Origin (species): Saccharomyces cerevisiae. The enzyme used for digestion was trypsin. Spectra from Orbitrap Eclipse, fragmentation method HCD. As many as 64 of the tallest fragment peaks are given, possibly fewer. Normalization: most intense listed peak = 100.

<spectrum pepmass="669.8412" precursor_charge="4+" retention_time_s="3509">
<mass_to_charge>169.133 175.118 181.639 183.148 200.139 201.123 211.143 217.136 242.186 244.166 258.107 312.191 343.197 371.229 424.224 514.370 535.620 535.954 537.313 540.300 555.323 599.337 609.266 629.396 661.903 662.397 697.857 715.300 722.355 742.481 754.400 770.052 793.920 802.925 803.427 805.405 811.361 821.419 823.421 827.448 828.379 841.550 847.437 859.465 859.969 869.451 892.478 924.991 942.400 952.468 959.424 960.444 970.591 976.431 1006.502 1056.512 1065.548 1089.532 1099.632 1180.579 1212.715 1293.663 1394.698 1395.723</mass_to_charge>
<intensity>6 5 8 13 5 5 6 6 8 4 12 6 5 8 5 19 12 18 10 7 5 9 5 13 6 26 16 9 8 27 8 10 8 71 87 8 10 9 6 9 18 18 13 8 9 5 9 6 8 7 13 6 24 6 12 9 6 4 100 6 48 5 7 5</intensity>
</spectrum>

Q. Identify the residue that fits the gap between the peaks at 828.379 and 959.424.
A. Spacing 131.045 -> methionine (M), residue mass 131.040.

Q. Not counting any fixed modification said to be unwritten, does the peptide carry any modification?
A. None to report.

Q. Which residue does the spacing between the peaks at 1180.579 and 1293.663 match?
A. The gap comes to 113.084. The residue that fits is leucine or isoleucine (L/I), residue mass 113.084.

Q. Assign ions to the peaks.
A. {"y5": 555.32, "y7": 823.42, "y8": 952.47, "y9": 1065.55, "y10": 1180.58, "y11": 1293.66, "y12": 1394.70, "y12(2+)": 697.86, "y13(2+)": 754.40, "y14(2+)": 802.93, "y14(3+)": 535.62, "y15(2+)": 859.47, "y16(2+)": 924.99, "b8": 715.30, "b9": 828.38, "b10": 959.42, "y2-18": 242.19, "y5-18": 537.31, "y7-18": 805.41, "y14-18(2+)": 793.92, "b9-17": 811.36, "b10-17": 942.40, "int GEA": 258.11, "int PIT": 312.19, "int PITLD": 540.30, "y14(3+)+i": 535.95, "y14(2+)+i": 803.43, "y15(2+)+i": 859.97}

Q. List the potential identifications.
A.
  ANANSGEAIMIPITLDIEHMGHTIK (prob. 99%)

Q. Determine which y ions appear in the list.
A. y5, y7, y8, y9, y10, y11, y12, y13, y14, y15 and y16.

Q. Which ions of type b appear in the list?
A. b8, b9 and b10.

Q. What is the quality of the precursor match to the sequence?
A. The calculated m/z equals 669.8426; accordingly, the error equals -2.0 ppm.